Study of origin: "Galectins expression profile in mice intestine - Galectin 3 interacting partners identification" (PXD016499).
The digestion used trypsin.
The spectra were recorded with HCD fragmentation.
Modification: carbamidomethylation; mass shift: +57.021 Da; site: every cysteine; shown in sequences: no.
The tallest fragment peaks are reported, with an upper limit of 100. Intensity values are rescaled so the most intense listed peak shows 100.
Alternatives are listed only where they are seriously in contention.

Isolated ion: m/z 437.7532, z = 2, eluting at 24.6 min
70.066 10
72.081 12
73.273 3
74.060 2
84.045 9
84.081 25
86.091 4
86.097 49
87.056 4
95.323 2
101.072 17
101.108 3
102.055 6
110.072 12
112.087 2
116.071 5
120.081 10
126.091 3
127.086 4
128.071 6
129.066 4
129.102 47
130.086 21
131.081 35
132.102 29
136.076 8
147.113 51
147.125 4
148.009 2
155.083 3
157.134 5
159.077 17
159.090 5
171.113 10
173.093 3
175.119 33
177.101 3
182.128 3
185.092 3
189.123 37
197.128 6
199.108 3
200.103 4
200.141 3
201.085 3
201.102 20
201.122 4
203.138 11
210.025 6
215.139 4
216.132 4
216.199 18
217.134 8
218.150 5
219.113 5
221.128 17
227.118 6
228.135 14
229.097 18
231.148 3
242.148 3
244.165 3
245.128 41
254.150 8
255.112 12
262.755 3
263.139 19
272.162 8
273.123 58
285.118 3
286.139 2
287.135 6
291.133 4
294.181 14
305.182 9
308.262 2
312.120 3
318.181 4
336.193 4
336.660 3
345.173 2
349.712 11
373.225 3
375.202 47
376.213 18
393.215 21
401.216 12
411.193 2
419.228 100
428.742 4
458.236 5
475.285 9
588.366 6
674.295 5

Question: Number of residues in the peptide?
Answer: The peptide has 9 residues.

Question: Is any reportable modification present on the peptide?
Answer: No modification to report.

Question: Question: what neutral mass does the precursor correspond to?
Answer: 873.492 Da, from (m/z − 1.00728) × 2.

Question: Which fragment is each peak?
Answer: 147.113: y(1), 218.150: y(2), 305.182: y(3), 376.213: y(4), 475.285: y(5), 588.366: y(6), 159.077: b(2), 287.135: b(3), 129.102: y(1)-H2O, 130.086: y(1)-NH3, 200.141: y(2)-H2O, 201.122: y(2)-NH3, 349.712: y(7)-H2O 2+, 131.081: a(2), 428.742: precursor-H2O 2+, 72.081: V immonium, 84.045: Q-NH3 immonium, 84.081: K-NH3 immonium, 86.097: L/I immonium, 101.072: Q immonium, 101.108: K immonium

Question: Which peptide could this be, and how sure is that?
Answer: SAQLVASAK (almost certain, 99%)

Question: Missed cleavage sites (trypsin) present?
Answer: There are none.

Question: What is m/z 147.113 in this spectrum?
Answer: The ion y(1) accounts for m/z 147.113: the last residue (K), charge 1+.

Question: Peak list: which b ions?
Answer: b2 and b3.